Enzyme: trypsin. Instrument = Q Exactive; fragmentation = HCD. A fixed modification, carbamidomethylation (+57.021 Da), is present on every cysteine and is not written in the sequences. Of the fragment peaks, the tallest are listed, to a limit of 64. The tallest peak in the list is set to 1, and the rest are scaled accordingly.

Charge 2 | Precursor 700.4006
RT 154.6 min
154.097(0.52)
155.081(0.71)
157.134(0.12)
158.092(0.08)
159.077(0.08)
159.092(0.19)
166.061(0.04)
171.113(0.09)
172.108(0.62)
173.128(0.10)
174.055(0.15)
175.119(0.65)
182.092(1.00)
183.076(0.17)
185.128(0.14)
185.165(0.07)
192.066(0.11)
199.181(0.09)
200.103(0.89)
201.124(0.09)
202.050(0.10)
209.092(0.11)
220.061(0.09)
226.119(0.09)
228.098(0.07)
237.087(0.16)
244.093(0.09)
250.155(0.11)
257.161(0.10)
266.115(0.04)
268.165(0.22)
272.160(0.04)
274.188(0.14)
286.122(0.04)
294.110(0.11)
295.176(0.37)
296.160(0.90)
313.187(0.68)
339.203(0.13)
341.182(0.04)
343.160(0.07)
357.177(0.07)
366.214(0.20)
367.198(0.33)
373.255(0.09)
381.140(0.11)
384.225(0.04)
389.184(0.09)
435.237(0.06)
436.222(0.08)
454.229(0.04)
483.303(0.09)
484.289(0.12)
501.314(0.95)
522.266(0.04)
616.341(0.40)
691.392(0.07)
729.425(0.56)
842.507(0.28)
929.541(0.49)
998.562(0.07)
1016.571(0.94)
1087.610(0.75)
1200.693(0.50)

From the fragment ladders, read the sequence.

A neutral mass of 1398.787 Da follows from the precursor at m/z 700.4006 with charge 2+.

Starting from water plus a proton (19.018), the y series reads from the C-terminus:
y1 175.119: +156.101 = R
y2 274.188: +99.069 = V
y3 373.255: +99.067 = V
y4 501.314: +128.059 = Q
y5 616.341: +115.027 = D
y6 729.425: +113.084 = L/I
y7 842.507: +113.082 = L/I
y8 929.541: +87.034 = S
y9 1016.571: +87.030 = S
y10 1087.610: +71.039 = A
y11 1200.693: +113.083 = L/I
From: last y ion; to: whole peptide (MH+); difference: 199.10 = perhaps A + Q (order unknown)

The b series goes from the N-terminus, and its starting value is a proton (1.007):
b2 200.103: +199.096 = perhaps A + Q (order unknown)
b3 313.187: +113.084 = L/I
b4 384.225: +71.038 = A

Combined: <199.096>LASSLLDQVVR. These steps give only the mass of each gap. L is written for L/I.

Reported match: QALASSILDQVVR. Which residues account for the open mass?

199.096 = QA (calculated 199.096)
The whole peptide comes to 1398.783 Da, against 1398.787 measured.

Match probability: 0.99
Fragment matches: 157.134 (internal-AL-CO), 158.092 (y1-NH3), 159.077 (internal-AS), 172.108 (a2), 173.128 (internal-SI-CO), 175.119 (y1), 182.092 (b2-H2O), 183.076 (b2-NH3), 185.128 (internal-AL), 200.103 (b2), 201.124 (internal-SI), 244.093 (internal-DQ), 257.161 (y2-NH3), 272.160 (internal-LAS), 274.188 (y2), 295.176 (b3-H2O), 296.160 (b3-NH3), 313.187 (b3), 343.160 (internal-DQV), 357.177 (internal-LDQ), 366.214 (b4-H2O), 367.198 (b4-NH3), 373.255 (y3), 384.225 (b4), 454.229 (b5-NH3), 483.303 (y4-H2O), 484.289 (y4-NH3), 501.314 (y4), 616.341 (y5), 691.392 (parent-H2O++), 729.425 (y6), 842.507 (y7), 929.541 (y8), 998.562 (y9-H2O), 1016.571 (y9), 1087.610 (y10), 1200.693 (y11)